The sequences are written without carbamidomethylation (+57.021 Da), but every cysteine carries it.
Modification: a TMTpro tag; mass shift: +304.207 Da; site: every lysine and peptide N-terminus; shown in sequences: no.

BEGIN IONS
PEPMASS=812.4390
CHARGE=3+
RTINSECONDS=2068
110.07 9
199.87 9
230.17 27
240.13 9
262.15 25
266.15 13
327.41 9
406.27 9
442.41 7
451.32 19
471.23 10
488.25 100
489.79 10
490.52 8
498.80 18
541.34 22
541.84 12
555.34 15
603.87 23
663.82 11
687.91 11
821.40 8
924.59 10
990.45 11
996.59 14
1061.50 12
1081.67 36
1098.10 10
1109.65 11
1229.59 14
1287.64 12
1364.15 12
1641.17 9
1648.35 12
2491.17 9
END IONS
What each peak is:
262.15  y2
488.25  y4
990.45  y10
1061.50  y11
1229.59  y13
663.82  y14++
996.59  b6
498.80  b6++
555.34  b7++
603.87  b8++
687.91  b10++
471.23  y4-NH3
489.79  b6-H2O++
266.15  int(PPA)
Suggested sequence: RFTVTSLPPAASAASADPESR
Confidence in the match: 90%
Lower-ranked matches: none
Modifications: only the fixed ones | Elemental formula: C99[13C]7H172N28[15N]2O35 | Backbone bonds with an ion: 7 of 20 | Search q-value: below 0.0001 | Protein: Solute carrier family 12 member 5 (Slc12a5, Q91V14) | Protein positions: 4-24 | Taxon: Mus musculus | Order not shown by the fragments: R1-S6, P9-A10, S12-D17, P18-E19, S20-R21

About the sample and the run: Source organism: Mus musculus. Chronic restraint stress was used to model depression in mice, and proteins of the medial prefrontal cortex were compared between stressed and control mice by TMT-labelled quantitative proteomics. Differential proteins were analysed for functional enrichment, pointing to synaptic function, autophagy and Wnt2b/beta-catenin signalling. Sample conditions: material: medial prefrontal cortex. The peptides come from proteins digested with trypsin. Mass spectrometer used: Orbitrap Fusion Lumos.